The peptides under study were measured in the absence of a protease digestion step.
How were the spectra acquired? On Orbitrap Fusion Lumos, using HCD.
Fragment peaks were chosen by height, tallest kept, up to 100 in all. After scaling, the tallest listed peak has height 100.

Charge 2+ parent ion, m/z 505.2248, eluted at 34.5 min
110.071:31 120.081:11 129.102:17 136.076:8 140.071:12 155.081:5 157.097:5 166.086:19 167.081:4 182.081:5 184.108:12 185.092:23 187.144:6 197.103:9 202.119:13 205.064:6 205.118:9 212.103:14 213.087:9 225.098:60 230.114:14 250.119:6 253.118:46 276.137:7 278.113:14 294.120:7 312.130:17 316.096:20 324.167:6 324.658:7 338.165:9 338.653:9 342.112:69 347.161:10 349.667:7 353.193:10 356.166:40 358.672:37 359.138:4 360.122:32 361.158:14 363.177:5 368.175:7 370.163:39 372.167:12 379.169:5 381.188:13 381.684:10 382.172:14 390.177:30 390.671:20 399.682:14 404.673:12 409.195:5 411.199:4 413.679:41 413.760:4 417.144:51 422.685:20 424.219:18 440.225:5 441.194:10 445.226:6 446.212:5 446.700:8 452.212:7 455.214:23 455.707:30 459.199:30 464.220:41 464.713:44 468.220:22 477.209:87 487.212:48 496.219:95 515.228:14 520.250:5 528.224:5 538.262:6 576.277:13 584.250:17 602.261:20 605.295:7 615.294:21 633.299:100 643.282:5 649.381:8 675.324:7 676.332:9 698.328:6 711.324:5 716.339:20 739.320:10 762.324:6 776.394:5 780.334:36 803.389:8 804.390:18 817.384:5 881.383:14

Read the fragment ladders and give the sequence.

Charge 2+ and m/z 505.2248 put the neutral mass of the precursor at 1008.435 Da.

We read the y series from the C-terminus, starting from water plus a proton (19.018):
y1 166.086: +147.068 = F
y2 253.118: +87.032 = S
y3 390.177: +137.059 = H
y4 477.209: +87.032 = S
y5 576.277: +99.068 = V
y6 633.299: +57.022 = G
y7 780.334: +147.035 = M(+15.99)
y8 881.383: +101.049 = T
Difference between MH+ and the last y ion: 128.06 = Q

It matches QTM(ox)GVSHSF, which is 1008.433 Da by calculation.

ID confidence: confident, 99%
Marked peaks: 633.299 is y6+; 496.219 is prec-H2O++; 477.209 is y4+; 225.098 is int. SH; 417.144 is b4-NH3+; 253.118 is y2+; 413.679 is b8-H2O++; 370.163 is b7-H2O++; 358.672 is y7-CH4SO++; 780.334 is y7+; 360.122 is b3-NH3+; 110.071 is H immonium; 390.177 is y3+; 459.199 is y4-H2O+; 615.294 is y6-H2O+; 390.671 is y7++; 422.685 is b8++; 602.261 is b6-H2O+; 716.339 is y7-CH4SO+; 166.086 is y1+; 312.130 is int. SHS; 129.102 is int. GV-CO; 881.383 is y8+; 230.114 is b2+; 212.103 is b2-H2O+; 515.228 is b5-H2O+; 381.188 is int. GVSH; 576.277 is y5+; 202.119 is a2+; 372.167 is y3-H2O+; 120.081 is F immonium; 441.194 is y8++; 739.320 is b7-H2O+; 213.087 is b2-NH3+; 197.103 is int. SH-CO; 294.120 is int. SHS-H2O; 762.324 is y7-H2O+; 324.167 is int. VSH; 205.064 is int. M(ox)G; 157.097 is int. GV; 379.169 is b7++; 409.195 is y8-CH4SO++; 817.384 is y8-CH4SO+; 411.199 is int. VSHS; 359.138 is b3-H2O+